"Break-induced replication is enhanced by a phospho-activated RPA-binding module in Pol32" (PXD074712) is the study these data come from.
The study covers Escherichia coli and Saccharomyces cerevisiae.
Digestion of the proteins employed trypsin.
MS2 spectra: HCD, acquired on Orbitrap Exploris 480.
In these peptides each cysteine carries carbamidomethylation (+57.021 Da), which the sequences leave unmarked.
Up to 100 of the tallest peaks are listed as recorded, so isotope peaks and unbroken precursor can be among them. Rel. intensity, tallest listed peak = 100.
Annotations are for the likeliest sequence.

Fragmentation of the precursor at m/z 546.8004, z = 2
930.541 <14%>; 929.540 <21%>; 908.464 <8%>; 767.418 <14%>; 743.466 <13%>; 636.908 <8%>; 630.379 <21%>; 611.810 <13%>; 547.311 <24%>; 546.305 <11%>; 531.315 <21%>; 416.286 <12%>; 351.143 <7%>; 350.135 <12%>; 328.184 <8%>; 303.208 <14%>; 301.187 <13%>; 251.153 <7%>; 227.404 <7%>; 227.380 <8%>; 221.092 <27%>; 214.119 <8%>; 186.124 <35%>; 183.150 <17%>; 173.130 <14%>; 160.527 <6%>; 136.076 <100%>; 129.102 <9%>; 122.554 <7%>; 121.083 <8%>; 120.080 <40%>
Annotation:
416.286  y(4)
531.315  y(5) +D
630.379  y(6) +V
743.466  y(7) +L
929.540  y(9) +GE
221.092  b(2) +YG
350.135  b(3) +E
129.102  y(1)-H2O
136.076  Imm-Y
930.541  y(9) M+1
Possible peptides:
1) YGELVDLGVK | 99%
Mods: none; Elemental formula: C50H81N11O16; Calculated monoisotopic mass: 1091.5863 Da; Share of listed intensity explained: 47%; Bonds covered: 6 of 9; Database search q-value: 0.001; Peptide ends: one end was not made by the enzyme